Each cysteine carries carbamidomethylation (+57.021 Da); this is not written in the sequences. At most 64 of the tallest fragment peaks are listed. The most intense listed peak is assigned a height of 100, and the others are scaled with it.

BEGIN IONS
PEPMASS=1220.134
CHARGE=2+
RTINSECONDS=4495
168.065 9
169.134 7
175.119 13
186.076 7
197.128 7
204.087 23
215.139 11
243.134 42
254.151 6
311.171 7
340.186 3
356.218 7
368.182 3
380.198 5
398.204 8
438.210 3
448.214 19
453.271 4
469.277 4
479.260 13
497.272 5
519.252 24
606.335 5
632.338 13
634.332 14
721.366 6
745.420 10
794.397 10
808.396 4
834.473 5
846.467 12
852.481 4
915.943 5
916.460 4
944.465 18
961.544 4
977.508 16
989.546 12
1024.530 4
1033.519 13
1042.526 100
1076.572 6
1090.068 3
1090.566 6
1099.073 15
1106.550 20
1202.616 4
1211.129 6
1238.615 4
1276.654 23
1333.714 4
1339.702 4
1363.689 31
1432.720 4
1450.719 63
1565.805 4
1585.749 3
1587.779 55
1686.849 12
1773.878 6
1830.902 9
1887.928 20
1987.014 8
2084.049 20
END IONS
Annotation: y1 +R 175.119; y4 +GSE 448.214; y5 +A 519.252; y6 +L 632.338; y7 +L 745.420; y8 +T 846.467; y9 +M 977.508; y10 +E 1106.550; y12 +GI 1276.654; y13 +S 1363.689; y14 +S 1450.719; y15 +H 1587.779; y15 2+ 794.397; y16 +V 1686.849; y17 +S 1773.878; y18 +G 1830.902; y19 +G 1887.928; y19 2+ 944.465; y21 +PV 2084.049; y21 2+ 1042.526; y22 2+ +I 1099.073; b2 +LE 243.134; b3 +I 356.218; b4 +P 453.271; b9 852.481; b10 +H 989.546; b11 +S 1076.572; b14 +SGI 1333.714; y14-H2O 1432.720; y21-H2O 2+ 1033.519; y22-H2O 2+ 1090.068; b9-H2O 834.473; b13-H2O 1202.616; a2 215.139; a10 961.544; p-H2O 2+ 1211.129; int. PV-CO 169.134; int. PV 197.128; int. PVG 254.151; int. PVGG 311.171; int. EIP 340.186; int. PVGGS 398.204; int. PVGGSV 497.272; y22-H2O 2+ isotope 1090.566
Shortlist:
- LEIPVGGSVHSSGIEMTLLAGSER	0.99
Modifications: none; Formula: C104H175N29O36S; Calculated monoisotopic mass: 2438.2475 Da; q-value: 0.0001; Protein match: Vitellogenin domain-containing protein (DPMN_192633, A0A9D4BFA6); Protein positions: 932-955; Taxon: Dreissena polymorpha; Order not fixed by the main ion series: L1-E2, G13-I14, G21-E23

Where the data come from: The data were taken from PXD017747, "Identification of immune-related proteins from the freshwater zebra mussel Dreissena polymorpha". The sample material stems from Dreissena polymorpha. Cleavage enzyme: trypsin. Spectra from Q Exactive HF.